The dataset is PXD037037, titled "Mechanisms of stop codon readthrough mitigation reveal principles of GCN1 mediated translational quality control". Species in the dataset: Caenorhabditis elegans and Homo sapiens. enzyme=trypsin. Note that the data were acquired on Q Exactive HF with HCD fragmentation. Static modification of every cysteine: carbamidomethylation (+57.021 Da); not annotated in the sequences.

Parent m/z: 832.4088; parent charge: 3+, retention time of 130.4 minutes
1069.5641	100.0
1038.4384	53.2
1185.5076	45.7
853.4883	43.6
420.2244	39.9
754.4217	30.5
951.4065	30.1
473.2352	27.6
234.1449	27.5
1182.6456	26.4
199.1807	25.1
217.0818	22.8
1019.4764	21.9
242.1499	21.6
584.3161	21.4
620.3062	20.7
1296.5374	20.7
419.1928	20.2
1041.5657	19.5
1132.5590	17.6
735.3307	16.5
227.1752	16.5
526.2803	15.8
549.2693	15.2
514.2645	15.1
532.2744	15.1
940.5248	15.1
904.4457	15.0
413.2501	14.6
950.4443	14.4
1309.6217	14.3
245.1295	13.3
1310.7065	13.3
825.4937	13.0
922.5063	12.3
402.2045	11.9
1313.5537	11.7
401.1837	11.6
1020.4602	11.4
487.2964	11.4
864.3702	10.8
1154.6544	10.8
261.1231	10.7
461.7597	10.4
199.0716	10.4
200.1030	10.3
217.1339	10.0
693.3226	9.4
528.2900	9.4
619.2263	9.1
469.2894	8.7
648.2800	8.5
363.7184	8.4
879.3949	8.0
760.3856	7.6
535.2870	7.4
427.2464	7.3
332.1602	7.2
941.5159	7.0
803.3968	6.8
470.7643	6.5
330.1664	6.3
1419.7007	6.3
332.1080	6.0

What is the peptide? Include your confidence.
AQIRN(+0.98)GLVSEIQFSSEDAEWSK (near certain)

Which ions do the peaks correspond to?
199.07 -> int. SE-H2O, 200.10 -> b2, 217.08 -> int. SE, 234.14 -> y2, 242.15 -> int. QI, 330.17 -> int. SEI, 332.11 -> int. SED, 420.22 -> y3, 427.25 -> b8(2+), 461.76 -> b9-H2O(2+), 469.29 -> b4, 470.76 -> b9(2+), 526.28 -> b10-H2O(2+), 535.29 -> b10(2+), 549.27 -> y4, 584.32 -> b5, 620.31 -> y5, 648.28 -> y11-H2O(2+), 735.33 -> y6, 754.42 -> b7, 825.49 -> a8, 853.49 -> b8, 864.37 -> y7, 922.51 -> b9-H2O, 940.52 -> b9, 951.41 -> y8, 1038.44 -> y9, 1041.57 -> a10, 1069.56 -> b10, 1154.65 -> a11, 1182.65 -> b11, 1185.51 -> y10, 1296.54 -> y11-NH3, 1310.71 -> b12, 1313.55 -> y11

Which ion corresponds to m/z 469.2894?
The peak at m/z 469.2894 belongs to b4, i.e. the first 4 residues (AQIR), charge 1+.

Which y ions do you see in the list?
y2, y3, y4, y5, y6, y7, y8, y9, y10 and y11.

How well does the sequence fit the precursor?
From the calculated m/z, 832.4065, an error of +2.8 ppm follows.

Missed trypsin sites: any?
1 skipped, after R4.